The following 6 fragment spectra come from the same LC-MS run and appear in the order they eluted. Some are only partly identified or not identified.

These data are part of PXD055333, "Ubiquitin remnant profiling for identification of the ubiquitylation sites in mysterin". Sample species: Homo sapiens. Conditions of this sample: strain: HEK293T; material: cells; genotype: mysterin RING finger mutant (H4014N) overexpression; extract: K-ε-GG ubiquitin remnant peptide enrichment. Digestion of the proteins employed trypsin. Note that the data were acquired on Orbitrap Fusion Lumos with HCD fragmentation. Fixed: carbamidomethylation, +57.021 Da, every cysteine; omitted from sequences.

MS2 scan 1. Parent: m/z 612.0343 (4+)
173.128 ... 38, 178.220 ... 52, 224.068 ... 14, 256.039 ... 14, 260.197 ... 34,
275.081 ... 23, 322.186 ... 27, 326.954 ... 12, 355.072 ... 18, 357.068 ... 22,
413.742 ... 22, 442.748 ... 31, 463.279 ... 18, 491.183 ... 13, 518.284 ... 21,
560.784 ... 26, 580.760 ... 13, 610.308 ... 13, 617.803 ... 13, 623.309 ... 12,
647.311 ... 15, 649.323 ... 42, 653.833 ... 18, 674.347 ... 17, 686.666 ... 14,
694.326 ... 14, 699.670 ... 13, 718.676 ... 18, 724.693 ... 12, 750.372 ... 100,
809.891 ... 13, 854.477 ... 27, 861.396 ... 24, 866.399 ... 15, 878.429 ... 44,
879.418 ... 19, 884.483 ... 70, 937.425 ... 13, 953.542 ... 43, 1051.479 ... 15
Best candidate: NCGQTVHDEVANK(+114.04)QTMEELK
Assignment confidence: strong
Neutral mass: 2444.108 Da
Matched peaks:
260.20 → y2
518.28 → y4
649.32 → y5
750.37 → y6
878.43 → y7
560.78 → y8^2
617.80 → y9^2
275.08 → b2
861.40 → y7-NH3
491.18 → internal TMEE

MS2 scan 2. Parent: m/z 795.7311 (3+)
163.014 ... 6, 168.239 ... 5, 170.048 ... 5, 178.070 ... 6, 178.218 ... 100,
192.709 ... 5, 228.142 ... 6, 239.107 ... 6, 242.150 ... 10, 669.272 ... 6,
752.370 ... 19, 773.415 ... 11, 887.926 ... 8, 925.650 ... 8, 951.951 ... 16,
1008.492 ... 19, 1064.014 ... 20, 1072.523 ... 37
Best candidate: IQQIEK(+114.04)DRGEWDSLTPEAR
Assignment confidence: weak
Neutral mass: 2384.171 Da
Matched peaks:
773.42 → y7
951.95 → y15^2
1008.49 → y16^2
1072.52 → y17^2
242.15 → b2
1064.01 → y17-NH3^2

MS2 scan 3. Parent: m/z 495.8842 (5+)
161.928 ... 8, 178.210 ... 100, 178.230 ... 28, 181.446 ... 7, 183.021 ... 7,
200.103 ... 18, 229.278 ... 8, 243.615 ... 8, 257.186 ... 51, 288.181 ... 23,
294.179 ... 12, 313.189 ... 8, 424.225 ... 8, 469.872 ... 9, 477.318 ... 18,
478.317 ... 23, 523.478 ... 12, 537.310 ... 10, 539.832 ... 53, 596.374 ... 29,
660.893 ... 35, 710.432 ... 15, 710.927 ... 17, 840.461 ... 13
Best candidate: QLAQIK(+114.04)EMVELPLRHPALFK
Assignment confidence: strong
Neutral mass: 2474.385 Da
Matched peaks:
294.18 → y2
288.18 → y5^2
539.83 → y9^2
596.37 → y10^2
660.89 → y11^2
710.43 → y12^2
840.46 → y14^2
313.19 → b3
424.23 → b4-NH3
537.31 → b5-NH3
710.93 → y12^2 M+1

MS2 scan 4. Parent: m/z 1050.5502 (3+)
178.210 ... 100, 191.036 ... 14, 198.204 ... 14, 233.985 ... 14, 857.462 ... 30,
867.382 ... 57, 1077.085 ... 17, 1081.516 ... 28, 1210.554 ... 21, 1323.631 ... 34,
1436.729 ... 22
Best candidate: LKPGDLVGVNK(+114.04)DSYLILETLPTEYDSR
Assignment confidence: very weak
Also possible: LK(+114.04)PGDLVGVNKDSYLILETLPTEYDSR, very weak
Neutral mass: 3148.629 Da
Matched peaks for the leading candidate:
867.38 → y7
1081.52 → y9
1210.55 → y10
1323.63 → y11
1436.73 → y12
857.46 → b15^2
1077.09 → b19-NH3^2

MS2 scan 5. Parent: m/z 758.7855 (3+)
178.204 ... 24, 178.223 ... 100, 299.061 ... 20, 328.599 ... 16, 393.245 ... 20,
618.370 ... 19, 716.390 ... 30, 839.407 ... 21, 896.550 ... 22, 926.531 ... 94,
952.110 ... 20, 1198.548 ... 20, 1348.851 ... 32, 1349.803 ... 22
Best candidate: K(+114.04)LGEKILPEIIPILEEGLR
Assignment confidence: weak
Also possible: KLGEK(+114.04)ILPEIIPILEEGLR, very weak
Neutral mass: 2273.335 Da
Matched peaks for the leading candidate:
716.39 → y6
926.53 → y8
896.55 → b7
618.37 → b10^2

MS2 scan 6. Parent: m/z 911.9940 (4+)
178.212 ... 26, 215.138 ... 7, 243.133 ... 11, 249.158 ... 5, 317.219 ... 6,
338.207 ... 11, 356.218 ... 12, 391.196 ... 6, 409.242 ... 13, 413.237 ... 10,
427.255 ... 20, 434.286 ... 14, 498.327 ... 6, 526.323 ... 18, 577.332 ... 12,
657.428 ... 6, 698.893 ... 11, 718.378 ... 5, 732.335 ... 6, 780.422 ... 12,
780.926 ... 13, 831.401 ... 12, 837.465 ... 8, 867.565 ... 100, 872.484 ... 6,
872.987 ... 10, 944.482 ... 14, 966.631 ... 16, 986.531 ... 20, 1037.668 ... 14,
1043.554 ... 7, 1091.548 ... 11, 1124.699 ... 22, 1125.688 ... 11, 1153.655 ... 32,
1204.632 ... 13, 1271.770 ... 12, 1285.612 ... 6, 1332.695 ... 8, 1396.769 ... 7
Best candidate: ELLAVPDNYK(+114.04)VIFLQGGGCGQFSAVPLNLIGLK
Assignment confidence: strong
Neutral mass: 3643.947 Da
Matched peaks:
317.22 → y3
657.43 → y6
867.57 → y8
434.29 → y8^2
966.63 → y9
1037.67 → y10
1124.70 → y11
1271.77 → y12
243.13 → b2
356.22 → b3
427.26 → b4
526.32 → b5
986.53 → b17^2
338.21 → b3-H2O
409.24 → b4-H2O
215.14 → a2
498.33 → a5
732.34 → internal PDNYK(+114.04)
831.40 → internal PDNYK(+114.04)V
Probably co-isolated: LYNLDVFQYELYNPMALYGSVPVLLAHNPHR, 4+, precursor 912.47. Ions: b3 391.20, b6 718.38, y10 1153.66, b10 1285.61